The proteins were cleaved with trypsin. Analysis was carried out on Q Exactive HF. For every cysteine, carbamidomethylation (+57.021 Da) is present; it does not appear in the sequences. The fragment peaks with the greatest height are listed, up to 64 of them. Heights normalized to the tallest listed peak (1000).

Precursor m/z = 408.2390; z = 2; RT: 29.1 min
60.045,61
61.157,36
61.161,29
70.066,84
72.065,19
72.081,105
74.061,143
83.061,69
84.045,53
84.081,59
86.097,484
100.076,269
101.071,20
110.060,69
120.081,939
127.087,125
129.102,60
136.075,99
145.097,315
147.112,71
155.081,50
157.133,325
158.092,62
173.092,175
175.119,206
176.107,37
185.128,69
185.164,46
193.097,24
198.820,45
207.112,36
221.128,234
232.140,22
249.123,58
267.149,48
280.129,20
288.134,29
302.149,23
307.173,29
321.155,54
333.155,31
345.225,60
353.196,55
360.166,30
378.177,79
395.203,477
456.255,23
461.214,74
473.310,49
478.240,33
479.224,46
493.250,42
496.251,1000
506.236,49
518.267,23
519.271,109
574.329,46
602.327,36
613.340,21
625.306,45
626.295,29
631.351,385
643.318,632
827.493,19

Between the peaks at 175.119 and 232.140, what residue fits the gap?
The gap comes to 57.021. The residue that fits is glycine (G), residue mass 57.021.

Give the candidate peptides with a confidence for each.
{"ALGTQLGR": "very strong"}

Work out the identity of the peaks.
175.12 -> y1+, 232.14 -> y2+, 345.23 -> y3+, 574.33 -> y5+, 631.35 -> y6+, 185.13 -> b2+, 158.09 -> y1-NH3+, 456.26 -> y4-NH3+, 613.34 -> y6-H2O+, 307.17 -> y6-H2O++, 157.13 -> a2+, 74.06 -> immonium T, 84.05 -> immonium Q-NH3, 86.10 -> immonium L/I, 101.07 -> immonium Q

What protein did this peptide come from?
Dynein heavy chain, cytoplasmic (A0A3Q0KQP0), residues 1955 to 1962 (shared; other genes: 3).

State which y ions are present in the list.
y1, y2, y3, y5 and y6.

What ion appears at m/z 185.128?
What appears at m/z 185.128 is b2+, namely the first 2 residues (AL), charge 1+.